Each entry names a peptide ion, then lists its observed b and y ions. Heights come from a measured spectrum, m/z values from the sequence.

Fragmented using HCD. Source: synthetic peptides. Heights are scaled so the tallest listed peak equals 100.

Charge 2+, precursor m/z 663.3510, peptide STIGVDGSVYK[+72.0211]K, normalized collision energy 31
147.113	100	y_1
189.087	21	b_2
347.229	40	y_2
458.261	12	b_5
484.258	10	y_8++
510.292	32	y_3
512.769	2	y_9++
569.311	6	y_10++
573.288	6	b_6
619.835	1	y_11++
696.393	9	y_5
753.414	47	y_6
868.441	64	y_7
967.509	21	y_8
979.473	1	b_10
1024.531	60	y_9
1137.615	11	y_10

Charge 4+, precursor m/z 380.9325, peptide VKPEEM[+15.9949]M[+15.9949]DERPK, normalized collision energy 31
147.113	69	y_1
200.637	10	y_3++
227.637	6	b_4++
228.171	38	b_2
244.166	25	y_2
265.158	88	y_4++
322.672	8	y_5++
325.223	3	b_3
365.676	2	b_6++
396.189	30	y_6++
400.267	17	y_3
431.853	44	y_10+++
439.193	24	b_7++
454.266	19	b_4
469.707	26	y_7++
474.551	100	y_11+++
529.309	25	y_4
534.228	25	y_8++
598.750	4	y_9++
639.279	6	b_10++
644.336	21	y_5
647.276	34	y_10++
791.372	3	y_6

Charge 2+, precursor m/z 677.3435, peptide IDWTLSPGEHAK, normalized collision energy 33
147.113	14	y_1
218.150	6	y_2
229.118	19	b_2
319.666	4	y_6++
355.209	25	y_3
415.198	12	b_3
484.251	4	y_4
516.245	14	b_4
541.273	16	y_5
563.288	4	y_10++
638.326	100	y_6
725.358	89	y_7
838.442	50	y_8
939.489	47	y_9
1125.569	23	y_10
1240.596	9	y_11

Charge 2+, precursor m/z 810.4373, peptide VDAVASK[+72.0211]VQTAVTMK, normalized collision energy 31
147.113	19	y_1
215.103	41	b_2
278.153	8	y_2
286.140	100	b_3
379.201	28	y_3
385.208	17	b_4
456.245	14	b_5
478.269	11	y_4
539.302	11	y_9++
543.277	4	b_6
549.307	11	y_5
582.818	5	y_10++
621.340	2	b_12++
650.354	15	y_6
743.393	4	b_7
778.413	24	y_7
842.462	3	b_8
877.481	24	y_8
1077.597	13	y_9
1164.629	31	y_10
1235.666	39	y_11
1334.735	2	y_12
1405.772	1	y_13

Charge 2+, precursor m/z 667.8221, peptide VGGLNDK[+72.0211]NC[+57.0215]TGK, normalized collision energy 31
147.113	77	y_1
157.097	62	b_2
204.134	67	y_2
214.119	100	b_3
305.182	42	y_3
327.203	28	b_4
447.703	3	y_7++
504.724	31	y_8++
556.273	6	b_6
589.777	91	y_10++
618.288	3	y_11++
756.389	9	b_7
870.432	12	b_8
1178.547	96	y_10
1235.568	12	y_11

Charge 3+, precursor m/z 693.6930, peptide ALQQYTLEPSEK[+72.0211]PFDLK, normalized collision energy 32
147.113	34	y_1
185.128	20	b_2
260.197	47	y_2
310.176	9	y_5++
313.187	19	b_3
375.224	12	y_3
441.246	11	b_4
518.271	1	y_8++
522.292	5	y_4
566.798	69	y_9++
604.309	14	b_5
619.345	100	y_5
631.319	1	y_10++
705.357	12	b_6
738.385	4	y_12++
818.441	8	b_7
819.461	27	y_6
819.917	1	y_13++
947.483	5	b_8
947.975	1	y_15++
948.504	18	y_7
1035.536	23	y_8
1132.589	47	y_9
1261.631	1	y_10
1374.715	2	y_11

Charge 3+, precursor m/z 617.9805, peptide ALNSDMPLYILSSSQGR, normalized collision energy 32
175.119	20	y_1
185.128	3	b_2
299.171	8	b_3
311.151	18	y_6++
360.199	5	y_3
447.231	5	y_4
501.230	17	b_5
534.263	15	y_5
621.295	100	y_6
729.324	19	b_7
734.379	22	y_7
847.463	5	y_8
1005.471	24	b_9
1118.555	3	b_10

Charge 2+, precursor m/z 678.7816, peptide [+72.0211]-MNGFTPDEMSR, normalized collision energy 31
175.119	95	y_1
204.069	37	b_1
318.112	72	b_2
319.134	19	y_5++
367.661	10	y_6++
375.133	47	b_3
393.191	16	y_3
520.229	4	y_9++
522.234	38	y_4
623.249	9	b_5
637.261	14	y_5
720.302	2	b_6
734.314	100	y_6
835.361	46	y_7
982.430	22	y_8
1039.451	28	y_9

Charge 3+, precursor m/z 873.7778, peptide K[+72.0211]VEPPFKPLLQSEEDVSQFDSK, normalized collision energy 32
147.113	100	y_1
175.090	2	y_3++
234.145	29	y_2
300.192	23	b_2
349.172	28	y_3
449.755	12	b_7++
496.240	33	y_4
554.824	38	b_9++
623.340	4	b_5
624.299	13	y_5
675.395	14	b_11++
711.331	55	y_6
770.408	3	b_6
810.399	37	y_7
861.415	19	y_15++
898.503	31	b_7
905.467	22	b_15++
925.426	43	y_8
925.463	5	y_16++
955.001	8	b_16++
998.517	3	b_17++
1054.469	14	y_9
1062.547	21	b_18++
1108.640	40	b_9
1183.511	30	y_10
1221.724	7	b_10
1270.543	66	y_11
1349.783	13	b_11
1398.602	14	y_12
1511.686	15	y_13

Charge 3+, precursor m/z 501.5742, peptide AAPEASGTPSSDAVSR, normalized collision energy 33
143.081	21	b_2
175.119	14	y_1
240.134	3	b_3
262.151	20	y_2
361.219	26	y_3
409.704	81	y_8++
432.257	65	y_4
460.228	2	y_9++
547.283	50	y_5
584.267	2	b_7
634.315	85	y_6
680.821	4	y_14++
685.315	18	b_8
721.348	100	y_7
782.368	4	b_9
818.400	63	y_8
919.448	2	y_9
1063.501	2	y_11
1134.539	6	y_12
1263.581	2	y_13

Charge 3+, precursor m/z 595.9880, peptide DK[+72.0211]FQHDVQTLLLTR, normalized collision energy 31
175.119	53	y_1
251.671	8	y_4++
276.167	16	y_2
316.150	46	b_2
364.672	4	b_5++
389.251	64	y_3
422.185	16	b_6++
422.766	2	y_7++
463.219	23	b_3
471.719	18	b_7++
502.335	100	y_4
535.749	4	b_8++
586.273	20	b_9++
591.277	4	b_4
598.343	8	y_10++
615.419	36	y_5
699.357	2	b_11++
716.466	74	y_6
728.336	9	b_5
735.907	2	y_12++
843.363	25	b_6
844.525	25	y_7
942.432	29	b_7
943.594	9	y_8
1058.620	11	y_9
1070.490	4	b_8
1171.538	1	b_9
1195.679	6	y_10